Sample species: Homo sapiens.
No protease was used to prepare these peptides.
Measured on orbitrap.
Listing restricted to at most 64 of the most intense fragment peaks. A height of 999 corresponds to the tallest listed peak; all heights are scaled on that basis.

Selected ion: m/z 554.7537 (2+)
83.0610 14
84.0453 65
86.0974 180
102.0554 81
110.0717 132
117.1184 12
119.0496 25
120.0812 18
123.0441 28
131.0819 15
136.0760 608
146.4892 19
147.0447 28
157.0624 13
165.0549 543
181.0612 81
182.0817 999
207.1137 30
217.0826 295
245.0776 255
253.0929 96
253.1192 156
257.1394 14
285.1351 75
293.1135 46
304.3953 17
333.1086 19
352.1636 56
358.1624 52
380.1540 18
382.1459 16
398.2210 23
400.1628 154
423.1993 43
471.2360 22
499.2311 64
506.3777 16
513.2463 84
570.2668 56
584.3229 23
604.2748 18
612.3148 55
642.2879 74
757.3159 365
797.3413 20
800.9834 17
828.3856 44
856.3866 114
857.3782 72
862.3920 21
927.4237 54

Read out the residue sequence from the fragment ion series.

Given a precursor m/z of 554.7537 and a charge of 2+, the neutral mass equals 1107.493 Da.

y ladder, read from the C-terminal end, beginning with water plus a proton (19.018):
y1 182.0817: +163.0639 = Y
y2 253.1192: +71.0375 = A
y ion 604.2748: +351.1556 = unidentified residues
From the last y ion to the intact peptide (MH+): 504.23 = unidentified residues

Beginning at a proton (1.007), read the b ions from the N-terminus:
b2 245.0776: +244.0703 = possibly D + E, or M(+15.99) + P (order not shown)
b3 358.1624: +113.0848 = L/I
b5 642.2879: +284.1255 = possibly F + H (order not shown)
b6 757.3159: +115.0280 = D
b7 856.3866: +99.0707 = V
b8 927.4237: +71.0371 = A
Last b ion to whole peptide (MH+, less water): 163.07 = Y

b 358.1624 plus y 604.2748 differs from the neutral mass plus two protons by 147.07 = F
b 642.2879 plus y 604.2748 differs from the neutral mass plus two protons by 137.06 = H

Together the steps give [244.0703]LFHDVAY, with each open stretch written as its mass. L stands for leucine or isoleucine, which have the same mass.

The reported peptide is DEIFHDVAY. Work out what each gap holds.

The gap of 244.0703 is DE, calculated 244.070.
Calculated mass 1107.487 Da; observed 1107.493 Da.

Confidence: confident
Peak identities:
- 84.0453: imm E-H2O
- 86.0974: imm L/I
- 102.0554: imm E
- 110.0717: imm H
- 120.0812: imm F
- 136.0760: imm Y
- 182.0817: y1
- 217.0826: a2
- 245.0776: b2
- 253.0929: int. HD
- 253.1192: y2
- 257.1394: int. FH-CO
- 285.1351: int. FH
- 352.1636: int. HDV
- 358.1624: b3
- 398.2210: int. IFH
- 400.1628: int. FHD
- 423.1993: int. HDVA
- 499.2311: int. FHDV
- 513.2463: int. IFHD
- 604.2748: y5
- 642.2879: b5
- 757.3159: b6
- 828.3856: a7
- 856.3866: b7
- 927.4237: b8